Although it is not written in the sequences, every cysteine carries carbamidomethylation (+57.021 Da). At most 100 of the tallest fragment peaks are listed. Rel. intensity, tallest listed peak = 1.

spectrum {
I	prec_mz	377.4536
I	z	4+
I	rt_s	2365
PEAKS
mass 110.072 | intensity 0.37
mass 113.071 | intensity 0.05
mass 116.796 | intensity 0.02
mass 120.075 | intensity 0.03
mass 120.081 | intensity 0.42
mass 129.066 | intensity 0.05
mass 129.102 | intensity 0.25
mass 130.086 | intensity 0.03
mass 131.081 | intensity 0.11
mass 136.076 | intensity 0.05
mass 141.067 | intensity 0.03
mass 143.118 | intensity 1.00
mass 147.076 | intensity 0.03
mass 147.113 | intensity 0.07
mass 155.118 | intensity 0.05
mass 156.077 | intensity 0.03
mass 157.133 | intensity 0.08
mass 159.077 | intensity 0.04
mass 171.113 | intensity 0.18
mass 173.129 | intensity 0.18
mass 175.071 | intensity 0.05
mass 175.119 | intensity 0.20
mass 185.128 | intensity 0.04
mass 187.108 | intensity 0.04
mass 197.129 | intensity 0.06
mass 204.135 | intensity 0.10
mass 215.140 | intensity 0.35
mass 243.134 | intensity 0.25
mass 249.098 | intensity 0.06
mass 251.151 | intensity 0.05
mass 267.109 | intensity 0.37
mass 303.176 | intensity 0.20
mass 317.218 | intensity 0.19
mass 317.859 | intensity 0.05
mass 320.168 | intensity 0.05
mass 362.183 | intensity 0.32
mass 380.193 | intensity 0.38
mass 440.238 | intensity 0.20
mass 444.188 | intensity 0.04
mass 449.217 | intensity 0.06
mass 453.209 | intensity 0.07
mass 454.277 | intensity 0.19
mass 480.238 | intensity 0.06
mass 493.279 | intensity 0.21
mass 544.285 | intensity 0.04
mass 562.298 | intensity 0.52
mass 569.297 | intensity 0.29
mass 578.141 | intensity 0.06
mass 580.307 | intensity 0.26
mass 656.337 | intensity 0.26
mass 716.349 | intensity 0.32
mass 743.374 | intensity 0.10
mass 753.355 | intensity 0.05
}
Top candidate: HELLSLASSN[Deamidated]HLGK
Estimated confidence: 99%
PTMs: deamidation on N10
Elemental formula: C65H107N19O22
Monoisotopic mass: 1505.7838 Da
Error: +1.0 ppm
Matched intensity: 70%
Bonds covered: 10 of 13
From protein: Eukaryotic translation initiation factor 3 subunit H (EIF3H, O15372)
Taxon: Homo sapiens
Measured neutral mass: 1505.785 Da
Order not fixed by the main ion series: H1-E2, L6-A7, S9-N10
Annotated peaks: 110.072: imm. H | 129.102: y1-H2O | 130.086: y1-NH3 | 131.081: AS-CO internal | 141.067: AS-H2O internal | 143.118: LG-CO internal | 147.076: SS-CO internal | 147.113: y1 | 157.133: LA-CO internal | 159.077: AS internal | 171.113: LG internal | 175.071: SS internal | 185.128: LA internal | 187.108: y2-NH3 | 204.135: y2 | 215.140: EL-CO internal | 243.134: EL internal | 249.098: b2-H2O | 251.151: HL internal | 267.109: b2 | 317.218: y3 | 362.183: b3-H2O | 380.193: b3 | 453.209: SN[Deamidated]HL internal | 454.277: y4 | 493.279: b4 | 562.298: b5-H2O | 580.307: b5 | 656.337: y6 | 743.374: y7

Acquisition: Source species: Homo sapiens. Cleavage enzyme: trypsin. Fragment ions were generated by HCD.